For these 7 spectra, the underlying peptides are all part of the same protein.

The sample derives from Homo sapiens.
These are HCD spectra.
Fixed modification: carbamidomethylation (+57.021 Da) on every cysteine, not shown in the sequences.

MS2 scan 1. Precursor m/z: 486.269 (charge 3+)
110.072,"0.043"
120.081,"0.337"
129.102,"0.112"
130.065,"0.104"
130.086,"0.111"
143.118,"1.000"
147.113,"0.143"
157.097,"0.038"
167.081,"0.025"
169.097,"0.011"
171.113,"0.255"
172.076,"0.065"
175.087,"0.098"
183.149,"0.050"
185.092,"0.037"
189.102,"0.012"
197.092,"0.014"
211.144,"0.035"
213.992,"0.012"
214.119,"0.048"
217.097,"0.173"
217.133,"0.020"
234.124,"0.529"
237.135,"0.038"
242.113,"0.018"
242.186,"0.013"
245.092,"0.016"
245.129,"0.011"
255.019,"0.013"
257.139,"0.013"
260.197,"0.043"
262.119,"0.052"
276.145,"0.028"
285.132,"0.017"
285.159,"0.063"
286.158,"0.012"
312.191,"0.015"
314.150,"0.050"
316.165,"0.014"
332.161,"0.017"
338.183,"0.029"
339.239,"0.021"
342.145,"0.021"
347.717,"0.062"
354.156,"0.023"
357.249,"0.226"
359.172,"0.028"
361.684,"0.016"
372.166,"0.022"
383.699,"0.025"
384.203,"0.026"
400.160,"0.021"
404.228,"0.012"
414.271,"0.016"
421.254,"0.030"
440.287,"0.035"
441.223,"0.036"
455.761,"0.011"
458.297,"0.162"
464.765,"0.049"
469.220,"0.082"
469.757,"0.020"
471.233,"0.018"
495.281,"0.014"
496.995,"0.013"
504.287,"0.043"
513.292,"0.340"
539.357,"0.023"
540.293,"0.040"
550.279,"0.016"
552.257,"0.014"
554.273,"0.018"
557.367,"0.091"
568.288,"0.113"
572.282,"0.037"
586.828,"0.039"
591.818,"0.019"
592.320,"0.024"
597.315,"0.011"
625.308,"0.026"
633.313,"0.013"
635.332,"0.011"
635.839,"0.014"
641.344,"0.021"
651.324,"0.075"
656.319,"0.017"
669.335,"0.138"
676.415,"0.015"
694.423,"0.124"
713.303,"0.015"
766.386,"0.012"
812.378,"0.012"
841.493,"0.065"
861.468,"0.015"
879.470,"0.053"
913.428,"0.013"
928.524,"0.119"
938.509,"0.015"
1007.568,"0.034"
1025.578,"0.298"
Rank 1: AVNFPSFHVTPLK
Certainty: 99%
Assignments: immonium H (110.072) | immonium F (120.081) | y1-H2O (129.102) | y1-NH3 (130.086) | a2 (143.118) | y1 (147.113) | internal-PS-CO (157.097) | internal-PS-H2O (167.081) | b2 (171.113) | internal-PL-CO (183.149) | internal-PS (185.092) | internal-PL (211.144) | internal-VN (214.119) | internal-FP-CO (217.133) | internal-NF-CO (234.124) | internal-HV (237.135) | y2-H2O (242.186) | internal-FP (245.129) | y2 (260.197) | internal-NF (262.119) | b3 (285.159) | internal-TPL (312.191) | internal-FPS-H2O (314.150) | internal-FPS (332.161) | internal-HVT (338.183) | y3-H2O (339.239) | y6++ (347.717) | internal-SFH-H2O (354.156) | y3 (357.249) | internal-NFP (359.172) | internal-SFH (372.166) | internal-FHV (384.203) | y7++ (421.254) | y4-H2O (440.287) | y8-H2O++ (455.761) | y4 (458.297) | y8++ (464.765) | internal-PSFH (469.220) | internal-SFHV (471.233) | y9-H2O++ (504.287) | y9++ (513.292) | y5-H2O (539.357) | y5 (557.367) | internal-PSFHV (568.288) | y10++ (586.828) | y11-NH3++ (635.332) | y11-NH3++ isotope (635.839) | internal-PSFHVT (669.335) | y6-H2O (676.415) | y6 (694.423) | y7 (841.493) | y8 (928.524) | y9-H2O (1007.568) | y9 (1025.578)

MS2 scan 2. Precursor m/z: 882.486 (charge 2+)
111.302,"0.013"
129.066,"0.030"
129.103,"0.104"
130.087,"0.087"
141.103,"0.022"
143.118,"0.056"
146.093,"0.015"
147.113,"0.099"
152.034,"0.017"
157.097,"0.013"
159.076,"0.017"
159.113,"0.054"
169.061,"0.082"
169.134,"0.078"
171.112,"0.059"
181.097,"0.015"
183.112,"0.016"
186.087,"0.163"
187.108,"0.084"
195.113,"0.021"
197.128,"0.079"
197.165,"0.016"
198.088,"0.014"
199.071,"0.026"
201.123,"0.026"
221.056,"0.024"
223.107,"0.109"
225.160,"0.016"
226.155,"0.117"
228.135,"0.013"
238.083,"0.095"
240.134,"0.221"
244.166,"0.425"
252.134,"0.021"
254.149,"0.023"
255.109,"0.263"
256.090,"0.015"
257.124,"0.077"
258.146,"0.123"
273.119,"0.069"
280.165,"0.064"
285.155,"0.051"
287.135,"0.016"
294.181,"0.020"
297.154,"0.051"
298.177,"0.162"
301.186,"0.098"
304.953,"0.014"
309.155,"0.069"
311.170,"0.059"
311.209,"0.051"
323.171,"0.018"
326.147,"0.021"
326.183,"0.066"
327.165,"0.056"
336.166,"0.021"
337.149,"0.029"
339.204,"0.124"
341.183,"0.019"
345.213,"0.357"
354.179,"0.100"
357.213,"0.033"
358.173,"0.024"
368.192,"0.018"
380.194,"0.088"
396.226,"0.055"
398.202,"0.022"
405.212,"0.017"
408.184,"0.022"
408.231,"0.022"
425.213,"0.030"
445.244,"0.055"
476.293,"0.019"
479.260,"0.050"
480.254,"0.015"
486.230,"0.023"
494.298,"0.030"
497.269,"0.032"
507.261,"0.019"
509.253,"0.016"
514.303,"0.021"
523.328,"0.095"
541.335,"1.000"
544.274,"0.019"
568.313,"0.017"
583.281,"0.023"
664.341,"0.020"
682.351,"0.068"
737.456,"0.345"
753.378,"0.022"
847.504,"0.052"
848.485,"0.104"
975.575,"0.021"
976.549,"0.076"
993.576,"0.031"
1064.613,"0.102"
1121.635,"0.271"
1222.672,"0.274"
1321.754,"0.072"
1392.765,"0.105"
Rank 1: GQSVAVTGAQQPVPVTPK
Certainty: 99%
Assignments: internal-GA (129.066) | y1-H2O (129.103) | y1-NH3 (130.087) | internal-VA-CO (143.118) | y1 (147.113) | internal-TG (159.076) | internal-SV-CO (159.113) | b2-NH3 (169.061) | internal-PV-CO (169.134) | internal-VA (171.112) | internal-VT-H2O (183.112) | b2 (186.087) | internal-SV (187.108) | internal-PV (197.128) | internal-VT (201.123) | y2-H2O (226.155) | internal-SVA-H2O (240.134) | y2 (244.166) | b3-H2O (255.109) | b3-NH3 (256.090) | internal-QQ (257.124) | internal-SVA (258.146) | b3 (273.119) | internal-PVT-H2O (280.165) | internal-PVP (294.181) | internal-PVT (298.177) | y3 (345.213) | b4-H2O (354.179) | internal-SVAV (357.213) | internal-TGAQ (358.173) | b5-H2O (425.213) | internal-PVPVT (494.298) | y5-H2O (523.328) | y5 (541.335) | b8-H2O (682.351) | y7 (737.456) | y8-H2O (847.504) | y8-NH3 (848.485) | y9-NH3 (976.549) | y9 (993.576) | y10 (1064.613) | y11 (1121.635) | y12 (1222.672) | y13 (1321.754)

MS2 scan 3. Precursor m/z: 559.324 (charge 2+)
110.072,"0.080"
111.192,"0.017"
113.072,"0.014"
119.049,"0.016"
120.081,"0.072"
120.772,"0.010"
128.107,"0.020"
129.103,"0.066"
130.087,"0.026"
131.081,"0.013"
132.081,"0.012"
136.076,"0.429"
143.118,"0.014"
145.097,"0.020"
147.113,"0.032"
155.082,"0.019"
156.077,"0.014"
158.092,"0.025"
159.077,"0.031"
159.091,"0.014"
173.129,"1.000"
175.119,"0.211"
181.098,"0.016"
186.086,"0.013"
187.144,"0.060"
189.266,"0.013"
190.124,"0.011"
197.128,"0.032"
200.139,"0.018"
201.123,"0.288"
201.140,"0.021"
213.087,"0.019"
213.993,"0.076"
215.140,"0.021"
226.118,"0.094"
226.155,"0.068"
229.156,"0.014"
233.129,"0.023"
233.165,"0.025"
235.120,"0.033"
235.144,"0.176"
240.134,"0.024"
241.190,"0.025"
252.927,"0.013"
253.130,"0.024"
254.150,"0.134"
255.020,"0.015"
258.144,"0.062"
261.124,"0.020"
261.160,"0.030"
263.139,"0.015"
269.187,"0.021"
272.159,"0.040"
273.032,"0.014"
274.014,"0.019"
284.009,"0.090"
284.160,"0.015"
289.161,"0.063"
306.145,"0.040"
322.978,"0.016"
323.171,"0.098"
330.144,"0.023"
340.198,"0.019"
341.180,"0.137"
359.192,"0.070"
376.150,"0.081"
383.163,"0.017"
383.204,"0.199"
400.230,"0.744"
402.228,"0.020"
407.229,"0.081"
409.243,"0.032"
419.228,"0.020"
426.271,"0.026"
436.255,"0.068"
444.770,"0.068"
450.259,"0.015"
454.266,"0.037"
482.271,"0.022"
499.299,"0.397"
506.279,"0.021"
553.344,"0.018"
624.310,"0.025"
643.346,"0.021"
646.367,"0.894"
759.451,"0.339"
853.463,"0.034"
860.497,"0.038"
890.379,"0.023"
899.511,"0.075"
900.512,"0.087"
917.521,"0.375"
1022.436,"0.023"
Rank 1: SLGTLFVPQR
Certainty: 99%
Assignments: immonium F (120.081) | internal-GT-CO (131.081) | y1-NH3 (158.092) | internal-GT (159.077) | a2 (173.129) | y1 (175.119) | internal-TL-CO (187.144) | internal-VP (197.128) | b2 (201.123) | internal-TL (215.140) | internal-PQ (226.118) | internal-LF-CO (233.165) | b3-H2O (240.134) | internal-LGT-H2O (254.150) | b3 (258.144) | internal-LF (261.160) | internal-LGT (272.159) | b4-H2O (341.180) | b4 (359.192) | y3-NH3 (383.204) | y3 (400.230) | internal-GTLF (419.228) | y8-H2O++ (450.259) | b5-H2O (454.266) | y4-NH3 (482.271) | y4 (499.299) | y5 (646.367) | y6 (759.451) | y7 (860.497) | y8-H2O (899.511) | y8 (917.521)

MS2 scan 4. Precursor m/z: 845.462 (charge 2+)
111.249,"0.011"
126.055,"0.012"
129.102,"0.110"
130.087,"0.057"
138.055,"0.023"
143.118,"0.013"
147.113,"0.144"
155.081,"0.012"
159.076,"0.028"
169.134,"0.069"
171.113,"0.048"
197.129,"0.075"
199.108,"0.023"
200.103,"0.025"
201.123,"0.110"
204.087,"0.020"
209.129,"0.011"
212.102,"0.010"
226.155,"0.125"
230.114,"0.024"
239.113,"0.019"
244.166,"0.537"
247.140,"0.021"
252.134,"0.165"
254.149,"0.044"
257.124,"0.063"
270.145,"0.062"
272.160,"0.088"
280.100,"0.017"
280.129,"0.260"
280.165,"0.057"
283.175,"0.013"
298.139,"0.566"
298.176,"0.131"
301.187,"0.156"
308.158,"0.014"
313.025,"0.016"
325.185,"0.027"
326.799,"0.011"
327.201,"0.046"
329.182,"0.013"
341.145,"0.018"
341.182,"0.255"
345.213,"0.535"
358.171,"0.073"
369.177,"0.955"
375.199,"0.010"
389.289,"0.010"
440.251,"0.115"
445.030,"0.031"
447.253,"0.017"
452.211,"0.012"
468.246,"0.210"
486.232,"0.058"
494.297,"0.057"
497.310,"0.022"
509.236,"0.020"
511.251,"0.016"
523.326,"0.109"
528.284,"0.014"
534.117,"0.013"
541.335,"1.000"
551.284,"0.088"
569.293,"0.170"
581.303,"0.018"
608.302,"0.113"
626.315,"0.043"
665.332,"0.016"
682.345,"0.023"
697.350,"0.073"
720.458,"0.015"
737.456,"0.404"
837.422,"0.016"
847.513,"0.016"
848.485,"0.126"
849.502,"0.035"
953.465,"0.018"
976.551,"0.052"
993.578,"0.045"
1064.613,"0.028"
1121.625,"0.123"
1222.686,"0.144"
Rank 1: [Gln->pyro-Glu]-QSVAVTGAQQPVPVTPK
Certainty: 99%
Assignments: y1-H2O (129.102) | y1-NH3 (130.087) | internal-VA-CO (143.118) | y1 (147.113) | internal-TG (159.076) | internal-PV-CO (169.134) | internal-VA (171.113) | internal-PV (197.129) | internal-TP (199.108) | internal-AQ (200.103) | internal-VT (201.123) | internal-TGA-H2O (212.102) | y2-H2O (226.155) | internal-TGA (230.114) | y2 (244.166) | internal-AVT-H2O (254.149) | internal-QQ (257.124) | a3 (270.145) | internal-AVT (272.160) | b3-H2O (280.129) | internal-PVT-H2O (280.165) | b3 (298.139) | internal-PVT (298.176) | internal-QPV (325.185) | y3-H2O (327.201) | internal-AVTG (329.182) | a4 (341.182) | y3 (345.213) | internal-TGAQ (358.171) | b4 (369.177) | a5 (440.251) | b5 (468.246) | internal-PVPVT (494.297) | y5-H2O (523.326) | y5 (541.335) | b6-H2O (551.284) | b6 (569.293) | b7-H2O (608.302) | b7 (626.315) | b8 (697.350) | y7 (737.456) | y8-NH3 (848.485) | b10 (953.465) | y9-NH3 (976.551) | y9 (993.578) | y10 (1064.613) | y11 (1121.625) | y12 (1222.686)

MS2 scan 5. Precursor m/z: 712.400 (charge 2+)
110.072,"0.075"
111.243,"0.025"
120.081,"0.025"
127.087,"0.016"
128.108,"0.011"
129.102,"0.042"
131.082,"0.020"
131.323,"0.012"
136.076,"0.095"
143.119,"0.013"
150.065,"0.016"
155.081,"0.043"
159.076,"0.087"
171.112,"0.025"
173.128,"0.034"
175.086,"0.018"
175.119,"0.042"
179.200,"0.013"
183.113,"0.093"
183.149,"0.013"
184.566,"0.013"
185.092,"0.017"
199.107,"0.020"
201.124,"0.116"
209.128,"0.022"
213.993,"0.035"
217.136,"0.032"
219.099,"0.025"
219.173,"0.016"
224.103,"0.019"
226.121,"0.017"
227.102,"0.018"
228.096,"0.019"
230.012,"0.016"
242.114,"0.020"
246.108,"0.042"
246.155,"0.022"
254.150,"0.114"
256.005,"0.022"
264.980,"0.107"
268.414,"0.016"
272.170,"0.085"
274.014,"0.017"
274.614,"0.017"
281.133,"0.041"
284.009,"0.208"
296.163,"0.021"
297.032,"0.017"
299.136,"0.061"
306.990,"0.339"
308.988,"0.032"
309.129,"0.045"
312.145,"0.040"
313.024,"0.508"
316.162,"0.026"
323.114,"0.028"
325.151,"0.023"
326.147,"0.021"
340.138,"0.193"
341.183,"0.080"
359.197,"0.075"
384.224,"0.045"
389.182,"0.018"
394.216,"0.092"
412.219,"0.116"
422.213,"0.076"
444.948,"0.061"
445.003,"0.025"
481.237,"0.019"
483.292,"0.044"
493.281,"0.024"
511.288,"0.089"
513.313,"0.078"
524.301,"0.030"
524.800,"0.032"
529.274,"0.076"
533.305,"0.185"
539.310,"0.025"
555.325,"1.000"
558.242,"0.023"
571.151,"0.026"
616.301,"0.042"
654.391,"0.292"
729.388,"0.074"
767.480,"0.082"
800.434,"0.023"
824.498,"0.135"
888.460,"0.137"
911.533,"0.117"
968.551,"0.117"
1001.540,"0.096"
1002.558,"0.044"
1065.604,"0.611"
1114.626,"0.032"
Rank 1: LSASPGSGIVPVSPR
Certainty: 99%
Assignments: internal-PG-CO (127.087) | internal-SA-CO (131.082) | internal-GI-CO (143.119) | internal-PG (155.081) | internal-SA (159.076) | internal-GI (171.112) | a2 (173.128) | y1 (175.119) | b2-H2O (183.113) | internal-SP (185.092) | b2 (201.124) | internal-SPG-H2O (224.103) | internal-SAS-H2O (228.096) | internal-SPG (242.114) | internal-SAS (246.108) | b3-H2O (254.150) | y2 (272.170) | internal-PGSG (299.136) | b4-H2O (341.183) | b4 (359.197) | internal-PGSGI (412.219) | internal-PGSGIV (511.288) | y11-H2O++ (524.301) | y11-NH3++ (524.800) | y11++ (533.305) | y5 (555.325) | y6 (654.391) | y7 (767.480) | y8 (824.498) | y9 (911.533) | y10 (968.551) | b12 (1065.604)

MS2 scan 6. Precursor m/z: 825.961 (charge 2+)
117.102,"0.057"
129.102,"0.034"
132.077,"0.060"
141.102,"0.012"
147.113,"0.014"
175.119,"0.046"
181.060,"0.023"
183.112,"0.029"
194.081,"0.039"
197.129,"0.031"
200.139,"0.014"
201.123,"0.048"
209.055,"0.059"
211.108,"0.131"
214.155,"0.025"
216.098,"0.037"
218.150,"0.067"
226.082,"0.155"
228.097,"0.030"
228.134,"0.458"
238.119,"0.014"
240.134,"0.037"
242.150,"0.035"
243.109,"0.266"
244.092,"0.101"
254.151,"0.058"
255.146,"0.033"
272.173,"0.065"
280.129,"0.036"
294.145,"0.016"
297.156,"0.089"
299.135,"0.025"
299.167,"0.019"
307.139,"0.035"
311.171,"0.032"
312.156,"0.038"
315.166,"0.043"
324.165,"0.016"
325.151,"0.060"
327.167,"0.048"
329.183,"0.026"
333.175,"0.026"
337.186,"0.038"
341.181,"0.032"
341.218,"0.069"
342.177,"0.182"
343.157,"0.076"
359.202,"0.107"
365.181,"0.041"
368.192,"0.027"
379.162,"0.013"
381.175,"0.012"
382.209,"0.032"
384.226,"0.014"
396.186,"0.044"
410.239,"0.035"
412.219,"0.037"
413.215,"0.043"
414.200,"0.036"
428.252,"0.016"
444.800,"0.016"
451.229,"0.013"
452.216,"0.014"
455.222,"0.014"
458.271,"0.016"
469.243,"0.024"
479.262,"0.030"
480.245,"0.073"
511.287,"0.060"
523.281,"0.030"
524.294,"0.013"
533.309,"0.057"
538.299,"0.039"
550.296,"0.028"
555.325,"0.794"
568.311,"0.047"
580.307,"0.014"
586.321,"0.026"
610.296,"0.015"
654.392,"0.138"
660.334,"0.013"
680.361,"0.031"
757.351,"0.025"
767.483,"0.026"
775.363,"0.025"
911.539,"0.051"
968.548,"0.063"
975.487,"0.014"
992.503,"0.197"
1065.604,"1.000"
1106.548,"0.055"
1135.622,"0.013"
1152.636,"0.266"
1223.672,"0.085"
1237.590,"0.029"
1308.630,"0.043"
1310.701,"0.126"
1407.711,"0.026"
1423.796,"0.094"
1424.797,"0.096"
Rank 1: VQLSASPGSGIVPVSPR
Certainty: 99%
Assignments: y1 (175.119) | internal-LS-H2O (183.112) | internal-VP (197.129) | a2 (200.139) | internal-LS (201.123) | b2-NH3 (211.108) | internal-QL-CO (214.155) | b2 (228.134) | internal-QL (242.150) | y2-NH3 (255.146) | y2 (272.173) | internal-PGSG (299.135) | internal-QLS-H2O (311.171) | internal-GSGI (315.166) | internal-QLS (329.183) | b3 (341.218) | y3-NH3 (342.177) | y3 (359.202) | b4-H2O (410.239) | internal-PGSGI (412.219) | b4 (428.252) | y4 (458.271) | internal-PGSGIV (511.287) | y11-H2O++ (524.294) | y11++ (533.309) | y5-NH3 (538.299) | y5 (555.325) | b6-H2O (568.311) | b6 (586.321) | y6 (654.392) | y7 (767.483) | y9 (911.539) | y10 (968.548) | y11 (1065.604) | y12-NH3 (1135.622) | y12 (1152.636) | y13 (1223.672) | y14 (1310.701) | y15 (1423.796) | y15 isotope (1424.797)

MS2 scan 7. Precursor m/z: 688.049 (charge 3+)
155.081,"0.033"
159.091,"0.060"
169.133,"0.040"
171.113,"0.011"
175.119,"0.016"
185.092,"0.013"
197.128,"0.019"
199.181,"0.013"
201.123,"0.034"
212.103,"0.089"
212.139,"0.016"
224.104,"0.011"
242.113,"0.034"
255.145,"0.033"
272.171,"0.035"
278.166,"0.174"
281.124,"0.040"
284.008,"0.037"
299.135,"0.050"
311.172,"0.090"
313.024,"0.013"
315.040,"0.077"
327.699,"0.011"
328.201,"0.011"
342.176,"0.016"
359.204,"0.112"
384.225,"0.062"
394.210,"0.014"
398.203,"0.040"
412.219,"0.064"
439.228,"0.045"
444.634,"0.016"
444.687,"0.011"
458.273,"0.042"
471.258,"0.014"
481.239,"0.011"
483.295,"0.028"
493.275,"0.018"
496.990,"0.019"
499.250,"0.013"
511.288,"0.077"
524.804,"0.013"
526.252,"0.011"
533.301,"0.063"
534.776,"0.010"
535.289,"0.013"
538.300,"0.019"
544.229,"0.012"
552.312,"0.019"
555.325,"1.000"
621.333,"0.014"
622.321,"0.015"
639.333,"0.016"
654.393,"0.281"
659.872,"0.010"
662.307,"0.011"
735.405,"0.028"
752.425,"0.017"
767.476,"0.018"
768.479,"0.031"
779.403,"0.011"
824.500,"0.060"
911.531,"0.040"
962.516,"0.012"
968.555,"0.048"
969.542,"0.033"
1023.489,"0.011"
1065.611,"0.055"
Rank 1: ISPNVQLSASPGSGIVPVSPR
Certainty: 99%
Assignments: internal-PG (155.081) | internal-VP-CO (169.133) | internal-GI (171.113) | y1 (175.119) | internal-SP (185.092) | internal-VP (197.128) | b2 (201.123) | internal-PN (212.103) | internal-SPG-H2O (224.104) | internal-SPG (242.113) | y2-NH3 (255.145) | y2 (272.171) | y5++ (278.166) | internal-SPN-H2O (281.124) | internal-SPN (299.135) | internal-PNV (311.172) | y6++ (327.699) | y3-NH3 (342.176) | y3 (359.204) | a4 (384.225) | b4-H2O (394.210) | internal-SPNV (398.203) | b4 (412.219) | internal-PNVQ (439.228) | y4 (458.273) | a5 (483.295) | b5-H2O (493.275) | b5 (511.288) | y11++ (533.301) | y5-NH3 (538.300) | internal-PNVQL (552.312) | y5 (555.325) | b6-H2O (621.333) | b6-NH3 (622.321) | y6 (654.393) | b7-NH3 (735.405) | b7 (752.425) | y7 (767.476) | y8 (824.500) | y9 (911.531) | y10 (968.555) | y11 (1065.611)

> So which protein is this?
Transcription factor E2F8 (E2F8, A0AVK6).

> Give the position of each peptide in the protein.
AVNFPSFHVTPLK (687-699), ISPNVQLSASPGSGIVPVSPR (744-764), VQLSASPGSGIVPVSPR (748-764), LSASPGSGIVPVSPR (750-764), GQSVAVTGAQQPVPVTPK (797-814), QSVAVTGAQQPVPVTPK (798-814), SLGTLFVPQR (848-857).

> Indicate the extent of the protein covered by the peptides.
The covered part amounts to 62 of 867 residues (7%).